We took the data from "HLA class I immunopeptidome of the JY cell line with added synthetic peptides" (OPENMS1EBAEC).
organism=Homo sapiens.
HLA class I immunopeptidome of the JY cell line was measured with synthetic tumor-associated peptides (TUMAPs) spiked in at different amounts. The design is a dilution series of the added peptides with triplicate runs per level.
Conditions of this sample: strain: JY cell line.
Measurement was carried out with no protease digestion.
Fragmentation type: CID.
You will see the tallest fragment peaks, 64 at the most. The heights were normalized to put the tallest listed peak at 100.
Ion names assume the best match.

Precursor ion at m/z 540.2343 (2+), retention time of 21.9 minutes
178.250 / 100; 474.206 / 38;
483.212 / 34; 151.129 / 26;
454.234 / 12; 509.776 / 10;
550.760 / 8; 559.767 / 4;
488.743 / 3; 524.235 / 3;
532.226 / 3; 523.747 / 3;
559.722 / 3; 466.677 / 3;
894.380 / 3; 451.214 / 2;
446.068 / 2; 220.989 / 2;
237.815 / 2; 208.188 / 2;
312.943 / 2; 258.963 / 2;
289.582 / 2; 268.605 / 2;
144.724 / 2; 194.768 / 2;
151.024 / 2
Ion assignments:
  483.212 b5
  894.380 y7
Candidate: GQEPANFWM
P(correct): 90%
Also possible: -
Molecular formula: C49H66N12O14S
Calculated mass: 1078.4542 Da
Bonds covered: 2 of 8
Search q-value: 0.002
From protein: Villin-1 (VIL1, P09327)
Residues: 588-596
Species: Homo sapiens
Order not fixed by the main ion series: G1-Q2, E3-A5, N6-M9